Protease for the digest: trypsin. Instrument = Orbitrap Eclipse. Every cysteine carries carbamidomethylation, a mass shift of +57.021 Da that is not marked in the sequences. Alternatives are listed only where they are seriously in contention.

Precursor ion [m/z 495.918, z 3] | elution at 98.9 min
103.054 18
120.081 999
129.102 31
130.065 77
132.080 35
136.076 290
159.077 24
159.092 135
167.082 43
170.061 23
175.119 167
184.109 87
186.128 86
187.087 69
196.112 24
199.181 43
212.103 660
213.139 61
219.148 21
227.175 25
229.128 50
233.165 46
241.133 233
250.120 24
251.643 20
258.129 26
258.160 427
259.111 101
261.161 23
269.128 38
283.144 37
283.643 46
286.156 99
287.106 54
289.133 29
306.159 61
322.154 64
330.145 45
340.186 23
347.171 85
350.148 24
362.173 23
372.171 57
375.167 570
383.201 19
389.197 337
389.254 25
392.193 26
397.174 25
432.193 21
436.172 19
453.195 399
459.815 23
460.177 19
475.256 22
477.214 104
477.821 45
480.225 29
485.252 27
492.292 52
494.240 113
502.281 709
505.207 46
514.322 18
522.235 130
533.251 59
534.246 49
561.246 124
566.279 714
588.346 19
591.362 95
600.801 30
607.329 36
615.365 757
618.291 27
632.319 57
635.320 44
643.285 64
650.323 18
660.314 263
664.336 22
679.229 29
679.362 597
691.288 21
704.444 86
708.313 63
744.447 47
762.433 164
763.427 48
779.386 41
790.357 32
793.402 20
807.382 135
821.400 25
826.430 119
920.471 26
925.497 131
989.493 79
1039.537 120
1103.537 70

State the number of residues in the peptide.
Residues: 11.

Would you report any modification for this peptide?
Yes. Reportable: oxidation on M9.

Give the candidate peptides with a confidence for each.
* WVPNYFLLM(ox)MR - 95%

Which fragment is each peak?
120.081  imm. F
136.076  imm. Y
159.092  imm. W
175.119  y1+
184.109  internal PN-CO
199.181  internal LL-CO
212.103  internal PN
227.175  internal LL
233.165  internal FL-CO
251.643  y4-CH4SO++
258.160  a2+
261.161  internal FL
283.643  y4++
286.156  b2+
289.133  y2-NH3+
306.159  y2+
340.186  y5++
375.167  internal PNY
389.197  y3-CH4SO+
436.172  y3-NH3+
453.195  y3+
480.225  b4-NH3+
502.281  y4-CH4SO+
522.235  internal PNYF
566.279  y4+
600.801  y9++
615.365  y5-CH4SO+
632.319  a5+
635.320  internal PNYFL
643.285  b5-NH3+
660.314  b5+
679.362  y5+
762.433  y6-CH4SO+
779.386  a6+
790.357  b6-NH3+
807.382  b6+
826.430  y6+
920.471  b7+
925.497  y7-CH4SO+
989.493  y7+
1039.537  y8-CH4SO+
1103.537  y8+

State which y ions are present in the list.
y1, y2, y3, y4, y5, y6, y7, y8 and y9.

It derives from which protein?
Serine/threonine-protein kinase ROP18 (ROP18, Q2PAY2), residues 348 to 358.

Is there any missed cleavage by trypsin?
No missed cleavages.